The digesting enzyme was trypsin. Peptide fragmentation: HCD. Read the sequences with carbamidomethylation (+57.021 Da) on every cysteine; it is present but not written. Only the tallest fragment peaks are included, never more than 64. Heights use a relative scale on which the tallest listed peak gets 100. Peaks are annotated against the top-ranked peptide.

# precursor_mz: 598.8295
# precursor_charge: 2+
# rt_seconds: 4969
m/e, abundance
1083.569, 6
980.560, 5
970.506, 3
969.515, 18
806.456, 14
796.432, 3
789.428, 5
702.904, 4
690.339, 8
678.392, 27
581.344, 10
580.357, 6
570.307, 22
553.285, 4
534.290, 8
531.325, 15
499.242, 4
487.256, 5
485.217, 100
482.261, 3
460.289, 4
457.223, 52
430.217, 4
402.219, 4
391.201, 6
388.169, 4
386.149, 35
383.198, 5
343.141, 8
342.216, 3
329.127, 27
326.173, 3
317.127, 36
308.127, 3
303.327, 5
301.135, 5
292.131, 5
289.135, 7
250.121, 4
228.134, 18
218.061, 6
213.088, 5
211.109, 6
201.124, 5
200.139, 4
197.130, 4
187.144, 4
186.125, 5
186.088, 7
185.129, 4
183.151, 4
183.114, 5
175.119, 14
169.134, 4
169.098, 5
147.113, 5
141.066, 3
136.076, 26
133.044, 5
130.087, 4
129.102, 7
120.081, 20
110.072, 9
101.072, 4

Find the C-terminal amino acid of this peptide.
That is arginine (R).

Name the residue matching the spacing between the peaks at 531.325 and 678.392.
The peaks are 147.067 apart, matching phenylalanine (F) with residue mass 147.068.

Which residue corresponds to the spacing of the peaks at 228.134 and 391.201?
gap=163.067; residue=tyrosine (Y); residue mass=163.063

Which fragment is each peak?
{"175.119": "y1 +R", "460.289": "y4 +AIT", "531.325": "y5 +A", "678.392": "y6 +F", "806.456": "y7 +Q", "969.515": "y8 +Y", "1083.569": "y9 +N", "228.134": "b2 +LN", "391.201": "b3 +Y", "789.428": "y7-NH3", "211.109": "b2-NH3", "200.139": "a2", "101.072": "imm Q", "120.081": "imm F", "136.076": "imm Y"}

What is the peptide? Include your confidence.
LNYQFAAITR
How sure: highly likely, 90%

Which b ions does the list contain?
b2 and b3.

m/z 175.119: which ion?
The ion y1 accounts for m/z 175.119: the last residue (R), charge 1+.